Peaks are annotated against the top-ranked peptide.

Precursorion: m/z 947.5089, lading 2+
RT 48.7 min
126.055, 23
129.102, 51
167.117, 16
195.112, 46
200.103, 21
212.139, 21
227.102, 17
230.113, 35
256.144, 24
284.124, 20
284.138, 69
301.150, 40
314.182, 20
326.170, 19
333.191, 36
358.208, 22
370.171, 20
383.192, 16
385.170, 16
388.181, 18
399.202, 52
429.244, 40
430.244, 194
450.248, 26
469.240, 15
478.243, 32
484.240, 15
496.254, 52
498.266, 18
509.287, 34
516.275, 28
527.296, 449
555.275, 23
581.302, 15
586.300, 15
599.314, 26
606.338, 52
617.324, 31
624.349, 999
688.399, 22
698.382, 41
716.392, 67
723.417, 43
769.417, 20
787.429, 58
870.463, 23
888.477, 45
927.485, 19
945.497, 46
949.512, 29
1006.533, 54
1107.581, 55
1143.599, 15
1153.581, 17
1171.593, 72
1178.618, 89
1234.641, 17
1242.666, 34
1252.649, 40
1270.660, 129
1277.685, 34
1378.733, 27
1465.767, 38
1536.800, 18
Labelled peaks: y2 +WK at 333.191 | y3 +P at 430.244 | y4 +P at 527.296 | y5 +P at 624.349 | y6 +V at 723.417 | y8 +PE at 949.512 | y9 +G at 1006.533 | y10 +T at 1107.581 | y11 +A at 1178.618 | y12 +V at 1277.685 | y13 +T at 1378.733 | y14 +S at 1465.767 | y15 +A at 1536.800 | b3 +KTQ at 358.208 | b4 +A at 429.244 | b5 +S at 516.275 | b6 +T at 617.324 | b7 +V at 716.392 | b8 +A at 787.429 | b9 +T at 888.477 | b10 +G at 945.497 | b12 +PE at 1171.593 | b12²⁺ at 586.300 | b13 +V at 1270.660 | y1-H2O at 129.102 | y4-H2O at 509.287 | y11-NH3²⁺ at 581.302 | b2-H2O at 212.139 | b5-H2O at 498.266 | b6-H2O at 599.314 | b7-H2O at 698.382 | b8-H2O at 769.417 | b9-H2O at 870.463 | b10-H2O at 927.485 | b12-H2O at 1153.581 | b13-H2O at 1252.649 | a7 at 688.399 | a12 at 1143.599 | a13 at 1242.666 | PP-CO internal at 167.117 | PP internal at 195.112 | QA internal at 200.103 | PE internal at 227.102 | TQ internal at 230.113 | PW-CO internal at 256.144 | GPE internal at 284.124 | PW internal at 284.138 | TQA internal at 301.150 | PEV internal at 326.170 | GPEV internal at 383.192 | TGPE internal at 385.170 | TQAS internal at 388.181 | PPPW internal at 478.243
ID: KTQASTVATGPEVPPPWK
Certainty: firm, 99%
Modifications: none | Chemical formula: C86H136N22O26 | Theoretical neutral mass: 1892.9996 Da | Precursor error: +1.9 ppm | Species: Homo sapiens | Order taken from the database: K1-Q3, P11-E12, W17-K18

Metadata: Biological source: Homo sapiens. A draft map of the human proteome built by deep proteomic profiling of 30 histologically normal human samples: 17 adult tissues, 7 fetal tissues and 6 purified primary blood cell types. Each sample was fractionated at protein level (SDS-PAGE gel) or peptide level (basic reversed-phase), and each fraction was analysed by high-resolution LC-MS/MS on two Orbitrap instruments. Sample details: clinical group: histologically normal; time: adult; material: heart; extract: SDS-PAGE gel protein fractionation; method: gel fractionation, LTQ Orbitrap Elite; fraction: 03. Proteins were subjected to digestion with trypsin. Fragmentation by HCD.